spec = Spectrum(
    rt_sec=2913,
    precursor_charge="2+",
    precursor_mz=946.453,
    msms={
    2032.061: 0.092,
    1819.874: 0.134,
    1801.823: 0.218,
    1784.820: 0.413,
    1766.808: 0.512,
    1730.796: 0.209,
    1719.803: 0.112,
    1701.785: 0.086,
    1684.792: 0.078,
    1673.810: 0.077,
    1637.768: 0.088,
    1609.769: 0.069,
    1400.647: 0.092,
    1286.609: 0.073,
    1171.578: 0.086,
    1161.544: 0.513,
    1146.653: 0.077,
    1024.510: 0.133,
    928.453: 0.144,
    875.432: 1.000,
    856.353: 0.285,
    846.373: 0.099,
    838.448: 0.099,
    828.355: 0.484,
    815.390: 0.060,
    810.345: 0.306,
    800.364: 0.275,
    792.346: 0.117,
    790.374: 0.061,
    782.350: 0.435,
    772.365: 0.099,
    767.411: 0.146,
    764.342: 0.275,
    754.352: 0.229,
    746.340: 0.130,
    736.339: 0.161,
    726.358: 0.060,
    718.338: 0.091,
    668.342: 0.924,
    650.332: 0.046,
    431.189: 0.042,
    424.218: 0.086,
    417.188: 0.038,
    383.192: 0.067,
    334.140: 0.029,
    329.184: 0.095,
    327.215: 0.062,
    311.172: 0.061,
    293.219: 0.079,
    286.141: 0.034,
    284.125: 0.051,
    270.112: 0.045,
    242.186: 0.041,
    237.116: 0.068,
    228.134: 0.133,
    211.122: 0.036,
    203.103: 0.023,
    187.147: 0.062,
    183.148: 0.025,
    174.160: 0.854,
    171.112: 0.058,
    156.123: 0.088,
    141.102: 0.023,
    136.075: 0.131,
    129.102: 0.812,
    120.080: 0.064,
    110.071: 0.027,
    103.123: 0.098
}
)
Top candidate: INTYNDFDAAVPFGGYK 90%
Formula: C88H122N20O27
Calculated monoisotopic mass: 1890.8788 Da
Explained intensity: 29%
Cleavages seen: 10 of 16
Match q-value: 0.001
Measured neutral mass: 1890.891 Da
Specificity: one end was not made by the enzyme
Ion assignments: y6 668.342, y1-H2O 129.102, y14^2 782.350, y7 767.411, b2 228.134, y10 1024.510, immonium Y 136.075, y8 838.448, b3 329.184, y13 1400.647, y11 1171.578, y4 424.218, y12 1286.609, immonium F 120.080, b3-H2O 311.172, internal FDA 334.140

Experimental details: The sample was digested using trypsin.